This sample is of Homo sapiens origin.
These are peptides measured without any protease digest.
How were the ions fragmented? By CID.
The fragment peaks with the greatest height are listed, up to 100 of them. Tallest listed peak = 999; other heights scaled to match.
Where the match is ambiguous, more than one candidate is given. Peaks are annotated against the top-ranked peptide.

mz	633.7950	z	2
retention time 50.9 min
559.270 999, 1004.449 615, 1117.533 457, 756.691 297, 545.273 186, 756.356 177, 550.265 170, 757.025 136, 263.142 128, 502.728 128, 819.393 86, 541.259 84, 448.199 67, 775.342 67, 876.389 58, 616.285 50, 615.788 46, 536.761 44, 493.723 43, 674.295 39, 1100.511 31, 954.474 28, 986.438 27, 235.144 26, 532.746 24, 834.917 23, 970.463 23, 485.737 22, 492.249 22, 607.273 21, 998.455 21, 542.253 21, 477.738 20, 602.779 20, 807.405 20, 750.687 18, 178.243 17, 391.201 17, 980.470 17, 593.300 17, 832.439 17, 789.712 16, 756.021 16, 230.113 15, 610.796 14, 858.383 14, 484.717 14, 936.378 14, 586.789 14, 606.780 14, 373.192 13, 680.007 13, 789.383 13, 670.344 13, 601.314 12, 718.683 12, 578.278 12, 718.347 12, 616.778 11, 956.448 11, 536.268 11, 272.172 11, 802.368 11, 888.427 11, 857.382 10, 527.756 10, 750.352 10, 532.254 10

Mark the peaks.
  263.14 y2 +LM
  391.20 y3 +Q
  492.25 y4 +T
  593.30 y5 +T
  819.39 y7 +PE
  956.45 y8 +H
  448.20 b3 +FYH
  674.30 b5 +PE
  775.34 b6 +T
  876.39 b7 +T
  1004.45 b8 +Q
  502.73 b8^2
  1117.53 b9 +L
  559.27 b9^2
  373.19 y3-H2O
  802.37 y7-NH3
  858.38 b7-H2O
  986.44 b8-H2O
  493.72 b8-H2O^2
  1100.51 b9-NH3
  550.27 b9-H2O^2
  230.11 internal TQ
  670.34 internal PETTQL

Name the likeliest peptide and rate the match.
FYHPETTQLM
Confidence: high, 99%
Alternatives: none

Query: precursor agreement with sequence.
Theory gives m/z 633.7948; the error is then +0.3 ppm.